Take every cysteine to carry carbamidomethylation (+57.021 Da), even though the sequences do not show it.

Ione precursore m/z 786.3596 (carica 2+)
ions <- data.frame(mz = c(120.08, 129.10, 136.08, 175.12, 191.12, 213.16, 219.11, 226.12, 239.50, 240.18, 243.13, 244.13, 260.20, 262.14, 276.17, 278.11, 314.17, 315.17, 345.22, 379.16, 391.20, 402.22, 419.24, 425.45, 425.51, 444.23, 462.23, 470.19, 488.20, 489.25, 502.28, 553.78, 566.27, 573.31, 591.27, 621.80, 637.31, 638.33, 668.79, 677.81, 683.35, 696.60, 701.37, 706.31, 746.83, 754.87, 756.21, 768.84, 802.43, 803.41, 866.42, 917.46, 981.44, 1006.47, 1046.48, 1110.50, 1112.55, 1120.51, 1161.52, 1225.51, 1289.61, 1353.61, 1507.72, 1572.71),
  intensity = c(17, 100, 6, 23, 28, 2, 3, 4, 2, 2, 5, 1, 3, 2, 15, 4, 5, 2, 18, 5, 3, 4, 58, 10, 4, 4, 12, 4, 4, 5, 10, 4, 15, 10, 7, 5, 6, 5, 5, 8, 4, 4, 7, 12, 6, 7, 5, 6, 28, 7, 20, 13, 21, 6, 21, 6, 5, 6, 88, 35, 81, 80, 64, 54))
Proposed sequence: AFKDEDTQAM[Oxidation]PFR
Assignment confidence: high
PTMs: oxidation on M10; Molecular formula: C68H102N18O23S; Theoretical neutral mass: 1570.7086 Da; Precursor mass error: -2.5 ppm; Share of listed intensity explained: 56%; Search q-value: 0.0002; Protein: Ovalbumin (SERPINB14, P01012); Position in protein: 188-200; Taxon: Gallus gallus; Measured neutral mass: 1570.705 Da; Residues whose order the peaks leave open: A1-F2, T7-Q8, P11-F12
Peak annotations:
| m/z | ion |
|---|---|
| 1161.52 | y10-CH4SO |
| 1289.61 | y11-CH4SO |
| 1353.61 | y11 |
| 419.24 | y3 |
| 1225.51 | y10 |
| 191.12 | a2 |
| 175.12 | y1 |
| 981.44 | y8 |
| 866.42 | y7 |
| 120.08 | imm(F) |
| 566.27 | y4 |
| 706.31 | b6 |
| 462.23 | b4 |
| 502.28 | y4-CH4SO |
| 573.31 | y5-CH4SO |
| 591.27 | b5 |
| 701.37 | y6-CH4SO |
| 1006.47 | b9 |
| 637.31 | y5 |
| 1110.50 | y9 |
| 668.79 | y11-NH3++ |
| 488.20 | int KDED |
| 402.22 | y3-NH3 |
| 444.23 | b4-H2O |
| 391.20 | int FKD |
| 219.11 | b2 |

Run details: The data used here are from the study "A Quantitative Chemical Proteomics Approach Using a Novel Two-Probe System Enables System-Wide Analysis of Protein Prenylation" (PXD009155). Species listed for the study: Homo sapiens and Mus musculus. The digesting enzyme was trypsin. Spectra were acquired on Q Exactive.